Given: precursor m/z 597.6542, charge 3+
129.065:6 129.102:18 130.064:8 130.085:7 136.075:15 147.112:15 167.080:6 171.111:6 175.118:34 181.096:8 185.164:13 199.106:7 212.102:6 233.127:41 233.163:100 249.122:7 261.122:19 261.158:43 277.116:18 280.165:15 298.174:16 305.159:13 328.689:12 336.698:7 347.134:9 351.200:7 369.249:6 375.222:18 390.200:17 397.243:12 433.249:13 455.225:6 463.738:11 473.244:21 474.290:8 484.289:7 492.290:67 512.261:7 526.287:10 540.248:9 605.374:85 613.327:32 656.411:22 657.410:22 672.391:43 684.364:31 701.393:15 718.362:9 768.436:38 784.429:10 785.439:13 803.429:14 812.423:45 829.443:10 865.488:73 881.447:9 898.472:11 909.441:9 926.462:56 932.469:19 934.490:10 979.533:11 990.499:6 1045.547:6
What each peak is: 175.12: y1+ +R, 492.29: y4+ +GLF, 605.37: y5+ +I, 768.44: y6+ +Y, 865.49: y7+ +P, 433.25: y7++, 979.53: y8+ +N, 484.29: b4+, 613.33: b5+ +E, 684.36: b6+ +A, 812.42: b7+ +Q, 926.46: b8+ +N, 463.74: b8++, 512.26: b9++ +P, 305.16: y2-NH3+, 909.44: b8-NH3+, 455.23: b8-NH3++, 185.16: a2+, 784.43: a7+, 898.47: a8+, 171.11: internal IG, 212.10: internal NP, 233.13: internal PY-CO, 261.12: internal PY, 136.08: Y immonium
Candidate sequences:
* VIRDEAQNPYIGLFR (very high, 99%)
Modifications: none
Explained intensity: 52%
Backbone bonds with an ion: 9 of 14
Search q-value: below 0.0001
Protein match: Uncharacterized protein (NITMOv2_3622, A0A0K2GGQ1)
Precursor neutral mass: 1789.941 Da
Order not fixed by the main ion series: V1-D4, G12-F14
Probable co-eluting peptide: LFEMPTVVEK (2+, m/z 596.82): 147.11: y1+, 261.16: b2+, 375.22: y3+, 390.20: b3+, 474.29: y4+, 672.39: y6+, 803.43: y7+, 932.47: y8+

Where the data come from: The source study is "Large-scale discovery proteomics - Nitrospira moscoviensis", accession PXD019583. Sample source (organism): Nitrospira moscoviensis. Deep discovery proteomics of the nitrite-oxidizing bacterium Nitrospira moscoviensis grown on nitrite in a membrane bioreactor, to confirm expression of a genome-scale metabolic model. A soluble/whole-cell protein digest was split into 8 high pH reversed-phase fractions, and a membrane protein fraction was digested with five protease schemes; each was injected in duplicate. Sample details: run type: fraction series; strain: M-1; genome: NZ_CP011801.1; material: cells; medium: NOB mineral salts medium with nitrite; setting: membrane bioreactor, steady state; extract: soluble protein fraction, high pH reversed-phase fractionated; fraction: high pH fraction 6. Enzymatic digestion was performed using trypsin. Acquired on Q Exactive.